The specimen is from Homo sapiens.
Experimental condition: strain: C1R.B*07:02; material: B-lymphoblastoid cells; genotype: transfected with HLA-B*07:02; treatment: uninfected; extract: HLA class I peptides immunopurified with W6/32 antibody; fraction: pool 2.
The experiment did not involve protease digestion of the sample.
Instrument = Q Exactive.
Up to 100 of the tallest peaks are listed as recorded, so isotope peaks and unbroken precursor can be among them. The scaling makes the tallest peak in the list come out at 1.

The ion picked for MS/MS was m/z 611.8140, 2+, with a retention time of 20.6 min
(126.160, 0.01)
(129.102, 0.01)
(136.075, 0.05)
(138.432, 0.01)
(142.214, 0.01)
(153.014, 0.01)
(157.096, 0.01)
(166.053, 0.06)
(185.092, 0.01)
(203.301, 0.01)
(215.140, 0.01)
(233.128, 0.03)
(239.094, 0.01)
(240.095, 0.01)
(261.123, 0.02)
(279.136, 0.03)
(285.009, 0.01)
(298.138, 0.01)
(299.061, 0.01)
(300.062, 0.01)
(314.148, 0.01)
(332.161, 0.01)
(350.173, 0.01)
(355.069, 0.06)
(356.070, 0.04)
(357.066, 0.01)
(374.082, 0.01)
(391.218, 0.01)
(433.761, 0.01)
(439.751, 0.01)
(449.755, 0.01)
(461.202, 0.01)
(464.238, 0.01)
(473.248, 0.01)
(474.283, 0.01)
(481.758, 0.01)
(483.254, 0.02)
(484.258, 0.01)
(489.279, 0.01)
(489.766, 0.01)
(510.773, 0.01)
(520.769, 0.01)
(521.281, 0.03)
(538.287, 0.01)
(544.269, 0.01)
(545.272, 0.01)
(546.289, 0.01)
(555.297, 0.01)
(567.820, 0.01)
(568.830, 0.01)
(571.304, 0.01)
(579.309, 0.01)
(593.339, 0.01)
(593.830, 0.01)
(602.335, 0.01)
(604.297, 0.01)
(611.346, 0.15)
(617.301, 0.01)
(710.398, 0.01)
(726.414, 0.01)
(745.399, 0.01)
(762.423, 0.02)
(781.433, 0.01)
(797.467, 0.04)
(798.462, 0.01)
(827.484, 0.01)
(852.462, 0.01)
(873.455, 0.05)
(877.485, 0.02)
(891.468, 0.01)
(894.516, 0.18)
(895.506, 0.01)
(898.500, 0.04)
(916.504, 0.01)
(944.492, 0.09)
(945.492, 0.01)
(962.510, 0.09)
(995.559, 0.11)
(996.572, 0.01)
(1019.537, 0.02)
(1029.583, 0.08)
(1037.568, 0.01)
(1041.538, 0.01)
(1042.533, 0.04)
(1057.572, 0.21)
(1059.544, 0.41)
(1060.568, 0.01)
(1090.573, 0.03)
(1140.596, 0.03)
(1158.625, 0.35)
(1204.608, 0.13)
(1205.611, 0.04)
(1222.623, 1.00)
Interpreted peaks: 136.075 (immonium Y), 166.053 (y1), 215.140 (y2-CH4SO), 233.128 (a2), 261.123 (b2), 279.136 (y2), 298.138 (internal PAE), 314.148 (b3-H2O), 332.161 (b3), 350.173 (y3), 449.755 (y8-CH4SO^2+), 461.202 (b4), 464.238 (b8-NH3^2+), 473.248 (y8-NH3^2+), 481.758 (y8^2+), 521.281 (y9-H2O^2+), 617.301 (b5), 745.399 (b6), 762.423 (y6), 873.455 (b7), 891.468 (y7), 944.492 (b8), 945.492 (b8 iso1), 962.510 (y8), 995.559 (y9-CH4SO), 1029.583 (a9), 1041.538 (y9-H2O), 1042.533 (y9-NH3), 1057.572 (b9), 1059.544 (y9), 1222.623 (precursor)
Matches:
  YPAERKQALM[+15.9949] (prob. 99%)
Mods: oxidation on M10; Share of listed intensity explained: 62%; Cleavages seen: 9 of 9; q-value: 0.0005; Protein match: Exportin-T (XPOT, O43592); Position in protein: 608-617